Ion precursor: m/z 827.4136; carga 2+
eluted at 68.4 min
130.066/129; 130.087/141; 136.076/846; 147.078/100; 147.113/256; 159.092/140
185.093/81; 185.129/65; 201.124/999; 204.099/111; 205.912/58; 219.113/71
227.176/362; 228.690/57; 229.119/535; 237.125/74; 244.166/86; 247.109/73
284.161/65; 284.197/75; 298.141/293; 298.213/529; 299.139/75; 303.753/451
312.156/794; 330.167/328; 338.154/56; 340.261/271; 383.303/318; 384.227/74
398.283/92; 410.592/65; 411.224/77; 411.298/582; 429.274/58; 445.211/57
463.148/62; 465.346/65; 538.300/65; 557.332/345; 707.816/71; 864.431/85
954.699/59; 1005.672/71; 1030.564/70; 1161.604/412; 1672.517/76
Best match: DLTYPSLC[+57.0215]FPEAIK
Estimated confidence: high
Also possible: none
Elemental formula: C76H116N16O23S
Calculated mass: 1652.8120 Da
Bonds covered: 6 of 13
Protein's organism: Equus caballus
Precursor neutral mass: 1652.813 Da
Residues the ladder does not order: D1-L2, P5-L7, C8-F9, P10-I13
Annotation: y1-NH3 130.087 | Y immonium 136.076 | y1 147.113 | internal PS 185.093 | internal AI 185.129 | a2 201.124 | b2 229.119 | internal PEA 298.141 | b3-H2O 312.156 | b3 330.167 | internal PEAI 411.224 | internal FPEA 445.211 | y5 557.332 | y7 864.431 | y10 1161.604

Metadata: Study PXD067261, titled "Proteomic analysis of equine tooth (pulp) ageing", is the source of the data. Derived from Equus caballus. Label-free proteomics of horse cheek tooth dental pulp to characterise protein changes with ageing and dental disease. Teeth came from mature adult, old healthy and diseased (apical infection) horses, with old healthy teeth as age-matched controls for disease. Sample conditions: material: dental pulp of cheek tooth; extract: guanidine hydrochloride extract. Cleaved with trypsin. The spectra were recorded on Q Exactive HF.